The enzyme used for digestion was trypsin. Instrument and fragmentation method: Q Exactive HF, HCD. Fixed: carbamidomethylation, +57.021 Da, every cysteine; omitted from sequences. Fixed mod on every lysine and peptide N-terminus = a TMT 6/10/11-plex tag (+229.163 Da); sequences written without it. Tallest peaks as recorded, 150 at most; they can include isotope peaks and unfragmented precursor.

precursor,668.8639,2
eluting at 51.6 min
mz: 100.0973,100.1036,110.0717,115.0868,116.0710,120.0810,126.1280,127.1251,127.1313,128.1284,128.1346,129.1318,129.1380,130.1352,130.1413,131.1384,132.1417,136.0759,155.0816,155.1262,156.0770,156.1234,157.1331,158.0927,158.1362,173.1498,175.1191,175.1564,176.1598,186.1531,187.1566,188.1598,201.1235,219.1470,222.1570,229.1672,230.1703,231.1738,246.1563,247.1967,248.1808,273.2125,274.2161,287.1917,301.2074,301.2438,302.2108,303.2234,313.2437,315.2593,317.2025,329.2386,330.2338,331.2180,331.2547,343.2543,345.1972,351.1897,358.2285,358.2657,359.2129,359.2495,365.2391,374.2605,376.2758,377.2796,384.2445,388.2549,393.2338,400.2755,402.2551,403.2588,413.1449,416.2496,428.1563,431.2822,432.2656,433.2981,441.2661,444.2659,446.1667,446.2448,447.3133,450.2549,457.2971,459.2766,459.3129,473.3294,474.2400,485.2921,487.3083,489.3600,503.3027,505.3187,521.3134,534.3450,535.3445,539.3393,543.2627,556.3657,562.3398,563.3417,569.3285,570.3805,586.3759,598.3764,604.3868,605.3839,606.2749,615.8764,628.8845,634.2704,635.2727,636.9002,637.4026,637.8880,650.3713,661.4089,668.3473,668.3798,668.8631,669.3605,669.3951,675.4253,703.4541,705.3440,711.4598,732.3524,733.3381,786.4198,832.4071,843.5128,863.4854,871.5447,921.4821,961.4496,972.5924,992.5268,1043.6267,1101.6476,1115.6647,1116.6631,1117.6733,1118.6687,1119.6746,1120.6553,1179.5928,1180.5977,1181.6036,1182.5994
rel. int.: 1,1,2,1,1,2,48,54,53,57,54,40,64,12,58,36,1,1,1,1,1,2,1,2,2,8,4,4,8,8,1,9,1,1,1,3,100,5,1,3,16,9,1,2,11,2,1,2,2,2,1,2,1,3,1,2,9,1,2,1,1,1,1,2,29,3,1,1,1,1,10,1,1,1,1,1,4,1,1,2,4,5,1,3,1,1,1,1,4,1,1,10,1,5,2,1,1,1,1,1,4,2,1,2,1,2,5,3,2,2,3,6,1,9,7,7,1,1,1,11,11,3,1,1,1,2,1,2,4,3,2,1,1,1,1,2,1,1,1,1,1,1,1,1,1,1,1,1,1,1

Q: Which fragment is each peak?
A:
376.2758: y1+ +K
505.3187: y2+ +E
604.3868: y3+ +V
703.4541: y4+ +V
863.4854: y5+ +C
992.5268: y6+ +E
345.1972: b1+ +D
474.2400: b2+ +E
634.2704: b3+ +C
733.3381: b4+ +V
832.4071: b5+ +V
961.4496: b6+ +E
358.2657: y1-H2O+
359.2495: y1-NH3+
487.3083: y2-H2O+
586.3759: y3-H2O+
317.2025: a1+
446.2448: a2+
606.2749: a3+
705.3440: a4+
668.8631: precursor++
230.1703: cleaved tag
126.1280: tag reporter
127.1251: tag reporter
127.1313: tag reporter
128.1284: tag reporter
128.1346: tag reporter
129.1318: tag reporter
129.1380: tag reporter
130.1352: tag reporter
130.1413: tag reporter
131.1384: tag reporter
132.1417: tag reporter 13C
231.1738: cleaved tag 13C
377.2796: y1+ 13C
635.2727: b3+ 13C
669.3605: precursor++ 13C

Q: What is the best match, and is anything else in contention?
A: DECVVEK
Confidence: 0.99

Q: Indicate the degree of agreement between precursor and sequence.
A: m/z calculated: 668.8628. Resulting error: +1.7 ppm.

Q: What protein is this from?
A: Cytochrome c oxidase copper chaperone (EMIHUDRAFT_205539, R1EU68), residues 39 to 45 (shared; other genes: 1).